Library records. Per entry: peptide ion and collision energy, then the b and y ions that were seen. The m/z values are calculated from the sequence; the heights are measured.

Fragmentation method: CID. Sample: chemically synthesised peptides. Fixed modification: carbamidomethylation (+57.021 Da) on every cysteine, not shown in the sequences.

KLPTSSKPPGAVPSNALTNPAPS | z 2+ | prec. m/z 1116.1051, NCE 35
339.239 : 1 "b3"
371.193 : 3 "y4"
440.287 : 1 "b4"
485.235 : 3 "y5"
527.319 : 1 "b5"
582.343 : 1 "b12^2"
586.283 : 2 "y6"
614.351 : 3 "b6"
674.385 : 1 "b14^2"
699.367 : 2 "y7"
731.407 : 1 "b15^2"
742.446 : 27 "b7"
766.925 : 1 "b16^2"
770.404 : 1 "y8"
809.433 : 2 "y17^2"
823.467 : 4 "b17^2"
839.499 : 3 "b8"
852.949 : 1 "y18^2"
873.991 : 3 "b18^2"
884.447 : 1 "y9"
896.465 : 1 "y19^2"
931.013 : 33 "b19^2"
936.551 : 1 "b9"
971.479 : 1 "y10"
979.539 : 5 "b20^2"
993.573 : 2 "b10"
995.516 : 18 "y21^2"
1015.057 : 100 "b21^2"
1052.058 : 5 "y22^2"
1063.584 : 10 "b22^2"
1064.610 : 7 "b11"
1068.532 : 32 "y11"
1163.678 : 45 "b12"
1167.600 : 4 "y12"
1238.638 : 1 "y13"
1260.731 : 1 "b13"
1295.659 : 2 "y14"
1347.763 : 1 "b14"
1392.712 : 4 "y15"
1461.806 : 3 "b15"
1489.765 : 42 "y16"
1532.843 : 4 "b16"
1617.859 : 2 "y17"
1645.927 : 7 "b17"
1704.891 : 2 "y18"
1746.975 : 6 "b18"
1791.924 : 1 "y19"
1861.018 : 12 "b19"
1892.971 : 1 "y20"
1990.024 : 1 "y21"

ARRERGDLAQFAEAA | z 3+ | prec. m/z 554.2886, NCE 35
161.092 : 2 "y2"
192.627 : 1 "b3^2"
228.146 : 1 "b2"
257.148 : 1 "b4^2"
290.135 : 1 "y3"
335.199 : 17 "b5^2"
361.172 : 1 "y4"
363.710 : 1 "b6^2"
384.247 : 4 "b3"
477.765 : 2 "b8^2"
508.240 : 3 "y5"
513.284 : 7 "b9^2"
513.289 : 7 "b4"
574.788 : 1 "y11^2"
577.313 : 20 "b10^2"
639.310 : 1 "y12^2"
650.847 : 50 "b11^2"
669.390 : 2 "b5"
686.366 : 36 "b12^2"
707.336 : 1 "y7"
717.360 : 1 "y13^2"
726.412 : 1 "b6"
750.887 : 100 "b13^2"
786.406 : 44 "b14^2"
795.411 : 5 "y14^2"
820.420 : 3 "y8"
841.439 : 1 "b7"
954.523 : 1 "b8"
992.468 : 1 "y10"
1025.560 : 1 "b9"
1148.569 : 1 "y11"
1153.619 : 1 "b10"
1277.612 : 1 "y12"

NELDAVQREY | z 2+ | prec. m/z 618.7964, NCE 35
182.081 : 3 "y1"
244.093 : 32 "b2"
311.124 : 6 "y2"
357.177 : 40 "b3"
383.198 : 2 "y6^2"
440.712 : 1 "y7^2"
463.738 : 12 "b8^2"
467.225 : 60 "y3"
472.204 : 21 "b4"
497.254 : 8 "y8^2"
528.259 : 100 "b9^2"
543.241 : 23 "b5"
561.775 : 3 "y9^2"
595.283 : 91 "y4"
642.309 : 36 "b6"
694.352 : 45 "y5"
765.389 : 33 "y6"
770.368 : 19 "b7"
880.416 : 73 "y7"
926.469 : 33 "b8"
993.500 : 56 "y8"
1055.512 : 13 "b9"
1122.543 : 1 "y9"

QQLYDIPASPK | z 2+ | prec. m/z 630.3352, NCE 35
244.166 : 4 "y2"
250.147 : 1 "y5^2"
257.124 : 4 "b2"
331.198 : 4 "y3"
364.203 : 1 "y7^2"
370.208 : 2 "b3"
402.235 : 1 "y4"
499.287 : 100 "y5"
502.277 : 7 "y9^2"
533.272 : 1 "b4"
566.306 : 1 "y10^2"
612.372 : 37 "y6"
648.299 : 4 "b5"
727.398 : 35 "y7"
761.383 : 3 "b6"
858.436 : 1 "b7"
890.462 : 23 "y8"
929.473 : 1 "b8"
1003.546 : 12 "y9"
1016.505 : 1 "b9"
1113.557 : 1 "b10"
1131.604 : 1 "y10"

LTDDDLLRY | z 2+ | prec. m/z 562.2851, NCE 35
182.081 : 40 "y1"
215.139 : 10 "b2"
330.166 : 6 "b3"
338.182 : 19 "y2"
340.192 : 1 "y5^2"
445.193 : 8 "b4"
451.266 : 17 "y3"
455.219 : 7 "y7^2"
471.748 : 100 "b8^2"
505.743 : 9 "y8^2"
673.304 : 7 "b6"
679.377 : 9 "y5"
786.388 : 8 "b7"
794.404 : 13 "y6"
909.431 : 43 "y7"
942.489 : 49 "b8"
1010.479 : 9 "y8"

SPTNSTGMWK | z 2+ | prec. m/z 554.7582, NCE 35
185.092 : 18 "b2"
286.140 : 8 "b3"
333.192 : 30 "y2"
355.171 : 3 "y6^2"
400.183 : 14 "b4"
412.192 : 1 "y7^2"
462.716 : 36 "y8^2"
464.233 : 9 "y3"
487.215 : 10 "b5"
511.242 : 100 "y9^2"
521.254 : 32 "y4"
588.262 : 2 "b6"
622.302 : 34 "y5"
645.284 : 2 "b7"
709.334 : 64 "y6"
776.324 : 10 "b8"
823.377 : 63 "y7"
924.424 : 69 "y8"
962.404 : 9 "b9"
1021.477 : 3 "y9"

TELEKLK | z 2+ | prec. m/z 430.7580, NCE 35
147.113 : 2 "y1"
231.098 : 40 "b2"
259.171 : 1 "y4^2"
260.197 : 3 "y2"
301.163 : 1 "b5^2"
315.713 : 3 "y5^2"
344.182 : 4 "b3"
357.705 : 1 "b6^2"
380.234 : 4 "y6^2"
388.292 : 8 "y3"
473.224 : 5 "b4"
517.334 : 19 "y4"
601.319 : 2 "b5"
630.419 : 100 "y5"
714.403 : 7 "b6"
759.461 : 3 "y6"

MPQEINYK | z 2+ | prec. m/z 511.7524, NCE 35
147.113 : 1 "y1"
229.101 : 3 "b2"
269.155 : 1 "y4^2"
310.176 : 7 "y2"
357.159 : 3 "b3"
397.706 : 8 "y6^2"
424.219 : 6 "y3"
446.232 : 100 "y7^2"
486.202 : 4 "b4"
537.303 : 6 "y4"
599.286 : 2 "b5"
666.346 : 12 "y5"
713.329 : 2 "b6"
794.404 : 18 "y6"
876.392 : 3 "b7"
891.457 : 28 "y7"

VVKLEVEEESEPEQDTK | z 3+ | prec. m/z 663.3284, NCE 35
199.144 : 2 "b2"
248.160 : 6 "y2"
285.186 : 1 "b5^2"
327.239 : 1 "b3"
334.721 : 1 "b6^2"
359.174 : 24 "y6^2"
363.187 : 4 "y3"
399.242 : 1 "b7^2"
423.696 : 1 "y7^2"
440.323 : 1 "b4"
463.763 : 1 "b8^2"
467.212 : 5 "y8^2"
491.246 : 3 "y4"
528.285 : 11 "b9^2"
531.733 : 3 "y9^2"
569.366 : 6 "b5"
571.801 : 10 "b10^2"
596.254 : 4 "y10^2"
620.289 : 3 "y5"
636.322 : 83 "b11^2"
668.434 : 3 "b6"
684.848 : 2 "b12^2"
710.310 : 3 "y12^2"
717.341 : 100 "y6"
749.370 : 2 "b13^2"
774.831 : 1 "y13^2"
797.477 : 6 "b7"
813.399 : 6 "b14^2"
831.373 : 2 "y14^2"
846.384 : 10 "y7"
870.912 : 8 "b15^2"
895.421 : 10 "y15^2"
921.436 : 8 "b16^2"
926.519 : 4 "b8"
933.416 : 12 "y8"
1055.562 : 8 "b9"
1062.459 : 2 "y9"
1142.594 : 3 "b10"
1191.501 : 1 "y10"
1271.637 : 12 "b11"
1320.544 : 1 "y11"
1419.612 : 1 "y12"
1497.732 : 1 "b13"

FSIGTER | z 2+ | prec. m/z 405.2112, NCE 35
175.119 : 6 "y1"
235.108 : 47 "b2"
288.161 : 16 "y5^2"
304.162 : 3 "y2"
348.192 : 4 "b3"
462.231 : 80 "y4"
506.261 : 1 "b5"
575.315 : 100 "y5"
635.304 : 1 "b6"
662.347 : 16 "y6"

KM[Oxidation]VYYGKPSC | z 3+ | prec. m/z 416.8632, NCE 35
179.048 : 10 "y1"
188.107 : 1 "b3^2"
246.118 : 1 "y4^2"
266.081 : 2 "y2"
269.638 : 7 "b4^2"
274.628 : 15 "y5^2"
276.138 : 1 "b2"
351.170 : 20 "b5^2"
356.160 : 53 "y6^2"
363.133 : 17 "y3"
375.206 : 19 "b3"
379.681 : 8 "b6^2"
437.692 : 4 "y7^2"
443.728 : 9 "b7^2"
487.226 : 2 "y8^2"
491.228 : 11 "y4"
492.255 : 5 "b8^2"
535.771 : 27 "b9^2"
538.269 : 91 "b4"
548.250 : 100 "y5"
560.744 : 5 "y9^2"
701.333 : 13 "b5"
711.313 : 21 "y6"
758.354 : 4 "b6"
874.376 : 1 "y7"
886.449 : 1 "b7"
973.445 : 1 "y8"
983.502 : 1 "b8"

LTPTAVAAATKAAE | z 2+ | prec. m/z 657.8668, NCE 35
215.139 : 3 "b2"
219.098 : 7 "y2"
290.135 : 2 "y3"
312.192 : 2 "b3"
331.179 : 1 "y7^2"
413.239 : 5 "b4"
416.232 : 2 "y9^2"
418.230 : 10 "y4"
484.277 : 10 "b5"
502.275 : 5 "y11^2"
513.303 : 7 "b11^2"
519.277 : 24 "y5"
548.822 : 17 "b12^2"
550.801 : 100 "y12^2"
583.345 : 35 "b6"
584.340 : 40 "b13^2"
590.314 : 19 "y6"
601.325 : 16 "y13^2"
654.382 : 1 "b7"
661.352 : 3 "y7"
725.419 : 11 "b8"
732.389 : 25 "y8"
796.456 : 10 "b9"
831.457 : 18 "y9"
897.504 : 7 "b10"
902.494 : 7 "y10"
1003.542 : 2 "y11"
1025.599 : 8 "b11"
1096.636 : 19 "b12"
1100.595 : 17 "y12"
1167.673 : 18 "b13"
1201.642 : 1 "y13"